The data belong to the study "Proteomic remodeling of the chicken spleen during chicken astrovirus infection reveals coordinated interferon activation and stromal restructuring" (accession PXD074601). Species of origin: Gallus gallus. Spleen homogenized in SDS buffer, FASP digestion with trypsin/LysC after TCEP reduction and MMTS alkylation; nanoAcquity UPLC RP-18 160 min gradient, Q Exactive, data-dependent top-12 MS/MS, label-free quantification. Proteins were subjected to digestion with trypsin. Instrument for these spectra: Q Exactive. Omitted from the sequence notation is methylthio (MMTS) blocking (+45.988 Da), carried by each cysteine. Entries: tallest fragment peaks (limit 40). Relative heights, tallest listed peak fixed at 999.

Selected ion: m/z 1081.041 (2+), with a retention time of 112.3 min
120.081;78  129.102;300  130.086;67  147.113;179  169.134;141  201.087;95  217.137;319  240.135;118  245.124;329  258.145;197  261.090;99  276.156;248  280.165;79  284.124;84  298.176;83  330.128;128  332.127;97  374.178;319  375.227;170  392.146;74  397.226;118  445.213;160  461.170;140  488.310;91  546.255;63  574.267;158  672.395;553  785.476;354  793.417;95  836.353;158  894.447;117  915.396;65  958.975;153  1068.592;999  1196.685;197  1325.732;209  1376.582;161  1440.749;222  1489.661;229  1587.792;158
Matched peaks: 147.113 y1 +K, 276.156 y2 +E, 375.227 y3 +V, 488.310 y4 +L, 672.395 y6 +PS, 785.476 y7 +L, 1068.592 y10 +PAD, 1196.685 y11 +K, 1325.732 y12 +E, 1440.749 y13 +D, 894.447 y16^2+ +AEF, 958.975 y17^2+ +E, 374.178 b3 +IME, 445.213 b4 +A, 836.353 b7 +EFD, 1376.582 b12, 1489.661 b13 +L, 129.102 y1-H2O, 130.086 y1-NH3, 258.145 y2-H2O, 217.137 a2, 201.087 internal-EA, 261.090 internal-ME, 280.165 internal-LPS-H2O, 284.124 internal-PAD, 298.176 internal-LPS, 330.128 internal-EAE, 332.127 internal-MEA, 392.146 internal-EFD, 461.170 internal-MEAE, 120.081 imm. F
Best hit: IMEAEFDEKPADLPSLVEK - 0.99
Theoretical neutral mass: 2160.0660 Da
Cleavages seen: 13 of 18
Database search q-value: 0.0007
Species: Gallus gallus
Precursor neutral mass: 2160.067 Da